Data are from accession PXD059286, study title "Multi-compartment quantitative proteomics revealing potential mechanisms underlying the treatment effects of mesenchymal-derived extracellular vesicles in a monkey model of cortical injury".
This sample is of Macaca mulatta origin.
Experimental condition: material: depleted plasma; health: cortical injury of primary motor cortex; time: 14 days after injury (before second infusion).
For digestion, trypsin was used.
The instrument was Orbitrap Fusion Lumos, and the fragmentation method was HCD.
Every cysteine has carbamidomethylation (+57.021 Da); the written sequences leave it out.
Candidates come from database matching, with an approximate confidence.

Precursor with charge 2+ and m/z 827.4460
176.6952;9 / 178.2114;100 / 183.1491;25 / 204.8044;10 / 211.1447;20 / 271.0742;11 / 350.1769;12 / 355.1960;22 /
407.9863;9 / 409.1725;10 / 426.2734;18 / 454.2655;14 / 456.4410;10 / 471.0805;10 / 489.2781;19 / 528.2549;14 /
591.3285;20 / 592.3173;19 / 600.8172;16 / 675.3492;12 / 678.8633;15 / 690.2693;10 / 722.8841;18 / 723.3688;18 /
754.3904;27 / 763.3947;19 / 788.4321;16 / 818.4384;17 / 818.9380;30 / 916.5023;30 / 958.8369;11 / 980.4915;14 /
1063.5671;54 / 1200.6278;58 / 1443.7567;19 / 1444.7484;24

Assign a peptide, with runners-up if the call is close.
PLSGVHFQLWRGEK [high, 99%]

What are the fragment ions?
| m/z | ion |
|---|---|
| 183.1491 | a2 |
| 211.1447 | b2 |
| 355.1960 | b4 |
| 426.2734 | a5 |
| 454.2655 | b5 |
| 489.2781 | y4 |
| 591.3285 | b6 |
| 600.8172 | y9^2 |
| 675.3492 | y5 |
| 678.8633 | y11^2 |
| 754.3904 | b13^2 |
| 788.4321 | y6 |
| 818.4384 | parent-18^2 |
| 818.9380 | parent-17^2 |
| 916.5023 | y7 |
| 1063.5671 | y8 |
| 1200.6278 | y9 |
| 1443.7567 | y12 |
| 1444.7484 | y12 13C |

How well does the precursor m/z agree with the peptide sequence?
Since the calculated m/z is 827.4466, the error works out to -0.8 ppm.

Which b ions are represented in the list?
b2, b4, b5, b6 and b13.

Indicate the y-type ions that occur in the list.
y4, y5, y6, y7, y8, y9, y11 and y12.